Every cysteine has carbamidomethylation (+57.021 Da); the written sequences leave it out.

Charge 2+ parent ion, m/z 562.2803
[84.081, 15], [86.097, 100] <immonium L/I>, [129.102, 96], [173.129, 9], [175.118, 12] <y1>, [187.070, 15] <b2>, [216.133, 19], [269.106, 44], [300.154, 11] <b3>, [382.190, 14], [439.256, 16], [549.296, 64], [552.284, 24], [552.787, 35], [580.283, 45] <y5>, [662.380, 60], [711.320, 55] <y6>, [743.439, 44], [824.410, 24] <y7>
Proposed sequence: EGIIMGYNAR
Match confidence: confident
Modified residues: none | Molecular formula: C48H78N14O15S | Mass error: -2.8 ppm | Backbone bonds with an ion: 5 of 9 | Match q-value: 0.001

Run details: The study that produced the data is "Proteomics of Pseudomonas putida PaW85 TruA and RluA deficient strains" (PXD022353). organism=Pseudomonas putida KT2440. Sample conditions: strain: PaW85 (KT2440 isogenic); material: whole cells; genotype: rluA deletion; medium: M9 glucose + casamino acids; time: mid-log phase. Protease for the digest: trypsin. The experiment used LTQ Orbitrap XL as its mass spectrometer.